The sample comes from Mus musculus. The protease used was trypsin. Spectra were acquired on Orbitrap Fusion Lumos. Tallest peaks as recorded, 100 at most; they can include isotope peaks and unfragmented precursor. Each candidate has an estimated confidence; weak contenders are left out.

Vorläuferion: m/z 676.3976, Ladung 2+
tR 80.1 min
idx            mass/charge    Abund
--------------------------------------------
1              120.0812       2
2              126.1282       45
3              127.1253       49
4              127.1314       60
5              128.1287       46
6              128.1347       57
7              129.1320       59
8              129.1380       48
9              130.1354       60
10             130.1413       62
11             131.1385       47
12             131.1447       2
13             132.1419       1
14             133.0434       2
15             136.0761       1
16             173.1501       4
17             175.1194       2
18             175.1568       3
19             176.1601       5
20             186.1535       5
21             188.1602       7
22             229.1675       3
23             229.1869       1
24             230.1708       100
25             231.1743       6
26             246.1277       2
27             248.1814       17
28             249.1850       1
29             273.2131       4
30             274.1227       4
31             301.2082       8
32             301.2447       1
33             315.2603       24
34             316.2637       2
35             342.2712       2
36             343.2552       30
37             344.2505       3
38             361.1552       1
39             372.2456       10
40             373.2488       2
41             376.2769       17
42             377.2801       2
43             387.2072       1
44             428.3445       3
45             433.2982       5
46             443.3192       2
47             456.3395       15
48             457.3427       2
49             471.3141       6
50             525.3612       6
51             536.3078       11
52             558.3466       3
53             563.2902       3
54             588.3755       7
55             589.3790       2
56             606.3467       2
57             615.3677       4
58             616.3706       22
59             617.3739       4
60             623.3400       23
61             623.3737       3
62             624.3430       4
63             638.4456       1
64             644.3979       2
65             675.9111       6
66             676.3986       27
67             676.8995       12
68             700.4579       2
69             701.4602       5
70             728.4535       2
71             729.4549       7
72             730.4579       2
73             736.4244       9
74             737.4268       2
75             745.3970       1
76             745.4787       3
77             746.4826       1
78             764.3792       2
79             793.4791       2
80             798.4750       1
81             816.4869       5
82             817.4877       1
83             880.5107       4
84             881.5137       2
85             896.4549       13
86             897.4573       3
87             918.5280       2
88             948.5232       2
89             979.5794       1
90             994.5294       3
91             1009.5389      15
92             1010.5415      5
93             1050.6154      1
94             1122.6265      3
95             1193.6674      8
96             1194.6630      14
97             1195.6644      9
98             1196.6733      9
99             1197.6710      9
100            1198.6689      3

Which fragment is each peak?
ion	m/z
y1 +K[TMT6plex]	376.2769
y2 +C[Carbamidomethyl]	536.3078
y3 +S	623.3400
y4 +I	736.4244
y5 +C[Carbamidomethyl]	896.4549
y6 +L	1009.5389
b1 +[TMT6plex]-I	343.2552
b2 +L	456.3395
b3 +C[Carbamidomethyl]	616.3706
b4 +I	729.4549
b5 +S	816.4869
b5-H2O	798.4750
a1	315.2603
a2	428.3445
a3	588.3755
a4	701.4602
p++	676.3986
internal C[Carbamidomethyl]IS	361.1552
internal LC[Carbamidomethyl]I	387.2072
immonium C(cam)	133.0434
whole tag	230.1708
tag reporter	126.1282
tag reporter	127.1253
tag reporter	127.1314
tag reporter	128.1287
tag reporter	128.1347
tag reporter	129.1320
tag reporter	129.1380
tag reporter	130.1354
tag reporter	130.1413
tag reporter	131.1385
tag reporter	131.1447
tag reporter M+1	132.1419
whole tag M+1	231.1743
a1 M+1	316.2637
y1 M+1	377.2801
b2 M+1	457.3427
a3 M+1	589.3790
b3 M+1	617.3739
y3 M+1	624.3430
p++ M+1	676.8995
b4 M+1	730.4579
y4 M+1	737.4268
b5 M+1	817.4877
y5 M+1	897.4573
y6 M+1	1010.5415

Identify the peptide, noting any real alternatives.
[TMT6plex]-ILC[Carbamidomethyl]ISC[Carbamidomethyl]K[TMT6plex], 0.99

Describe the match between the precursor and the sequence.
Since the calculated m/z is 676.3957, the error works out to +2.8 ppm.

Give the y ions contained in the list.
y1, y2, y3, y4, y5 and y6.

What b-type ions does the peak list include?
b1, b2, b3, b4 and b5.

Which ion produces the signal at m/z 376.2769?
mz=376.2769; ion=y1; description=the last residue (K), charge 1+